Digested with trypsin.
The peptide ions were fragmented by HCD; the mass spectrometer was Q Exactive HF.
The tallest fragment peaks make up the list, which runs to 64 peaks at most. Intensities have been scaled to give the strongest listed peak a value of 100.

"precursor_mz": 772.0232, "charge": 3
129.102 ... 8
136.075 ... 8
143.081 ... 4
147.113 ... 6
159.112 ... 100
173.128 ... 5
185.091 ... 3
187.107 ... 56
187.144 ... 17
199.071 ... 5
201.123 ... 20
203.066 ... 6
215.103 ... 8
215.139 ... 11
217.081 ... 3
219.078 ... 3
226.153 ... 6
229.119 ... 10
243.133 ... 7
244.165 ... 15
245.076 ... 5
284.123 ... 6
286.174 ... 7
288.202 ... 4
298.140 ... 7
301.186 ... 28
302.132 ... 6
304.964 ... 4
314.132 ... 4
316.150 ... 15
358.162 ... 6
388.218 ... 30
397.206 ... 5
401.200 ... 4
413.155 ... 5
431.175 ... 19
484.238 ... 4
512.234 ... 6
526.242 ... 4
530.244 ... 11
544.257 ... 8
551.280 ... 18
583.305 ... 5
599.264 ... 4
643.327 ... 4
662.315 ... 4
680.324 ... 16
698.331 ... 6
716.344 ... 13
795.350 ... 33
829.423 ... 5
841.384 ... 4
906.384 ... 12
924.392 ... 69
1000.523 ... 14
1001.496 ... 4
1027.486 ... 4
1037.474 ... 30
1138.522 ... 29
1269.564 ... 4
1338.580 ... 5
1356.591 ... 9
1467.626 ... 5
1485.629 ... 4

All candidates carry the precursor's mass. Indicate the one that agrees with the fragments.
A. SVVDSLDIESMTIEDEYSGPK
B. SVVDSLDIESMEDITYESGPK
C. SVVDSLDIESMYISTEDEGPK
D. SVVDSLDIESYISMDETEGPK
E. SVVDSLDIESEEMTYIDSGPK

A; SVVDSLDIESMTIEDEYSGPK.

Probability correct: 0.99
Assignments:
- a2, 159.112
- y8, 924.392
- b2, 187.107
- y7, 795.350
- y4, 388.218
- y9, 1037.474
- y10, 1138.522
- y3, 301.186
- int SL, 201.123
- int DSLD, 431.175
- y5, 551.280
- int TI-CO, 187.144
- y6, 680.324
- y2, 244.165
- int DSL, 316.150
- b7, 716.344
- y8-H2O, 906.384
- int TI, 215.139
- int LD, 229.119
- y12, 1356.591
- imm Y, 136.075
- int VD, 215.103
- y1-H2O, 129.102
- int IE, 243.133
- b3, 286.174
- int DSL-H2O, 298.140
- int DIE, 358.162
- y1, 147.113
- int VDS, 302.132
- int VDS-H2O, 284.123
- int DS, 203.066
- b7-H2O, 698.331
- y2-H2O, 226.153
- int SL-CO, 173.128
- int ED, 245.076
- y12-H2O, 1338.580
- b6-H2O, 583.305
- int ES-H2O, 199.071
- b8, 829.423
- y13-H2O, 1467.626
- y13, 1485.629
- y6-H2O, 662.315
- b4, 401.200
- b10-H2O, 1027.486
- y11, 1269.564
- int SM, 219.078
- int ES, 217.081